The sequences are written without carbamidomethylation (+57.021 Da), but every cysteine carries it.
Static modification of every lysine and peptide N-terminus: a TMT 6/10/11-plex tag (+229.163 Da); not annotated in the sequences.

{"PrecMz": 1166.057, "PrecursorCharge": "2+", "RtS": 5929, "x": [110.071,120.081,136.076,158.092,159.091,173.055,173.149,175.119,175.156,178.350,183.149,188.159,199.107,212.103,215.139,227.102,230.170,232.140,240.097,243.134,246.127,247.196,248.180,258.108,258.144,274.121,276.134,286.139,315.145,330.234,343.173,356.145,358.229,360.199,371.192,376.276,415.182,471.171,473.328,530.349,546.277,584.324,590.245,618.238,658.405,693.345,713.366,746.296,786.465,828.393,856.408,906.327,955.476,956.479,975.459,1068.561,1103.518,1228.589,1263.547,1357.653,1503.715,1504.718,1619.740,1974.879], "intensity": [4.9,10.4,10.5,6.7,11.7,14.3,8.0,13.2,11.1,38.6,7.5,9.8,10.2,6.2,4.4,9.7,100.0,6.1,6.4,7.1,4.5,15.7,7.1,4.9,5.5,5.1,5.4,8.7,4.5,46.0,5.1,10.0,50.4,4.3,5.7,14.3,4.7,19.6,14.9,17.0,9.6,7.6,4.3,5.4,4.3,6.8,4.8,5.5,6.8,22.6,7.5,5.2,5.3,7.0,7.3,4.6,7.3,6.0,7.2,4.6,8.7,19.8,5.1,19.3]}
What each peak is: 175.12 = y1; 232.14 = y2; 360.20 = y3; 546.28 = y4; 693.35 = y5; 856.41 = y6; 955.48 = y7; 1068.56 = y8; 1228.59 = y9; 1503.72 = y11; 358.23 = b1; 584.32 = b3; 713.37 = b4; 828.39 = b5; 975.46 = b6; 1103.52 = b7; 1263.55 = b8; 158.09 = y1-NH3; 343.17 = y3-NH3; 330.23 = a1; 356.15 = internal-PEE; 471.17 = internal-PEED; 618.24 = internal-PEEDF; 746.30 = internal-PEEDFQ; 120.08 = imm. F; 136.08 = imm. Y; 159.09 = imm. W; 230.17 = whole tag
Sequence: QPEEDFQCIVYFWQGR, probability 99%
Chemical formula: C104[13C]4H152N25[15N]O30S
Calculated mass: 2330.0993 Da
Cleavages seen: 14 of 15
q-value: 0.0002
Neutral mass: 2330.099 Da
Order not shown by the fragments: P2-E3

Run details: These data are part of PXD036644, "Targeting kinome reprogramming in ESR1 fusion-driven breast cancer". Species in the dataset: Homo sapiens and Mus musculus. Recorded for this sample: material: patient-derived xenograft tumor; clinical group: ER-positive breast cancer; fraction: 04. Enzyme: trypsin. The peptide ions were fragmented by HCD; the mass spectrometer was LTQ Orbitrap.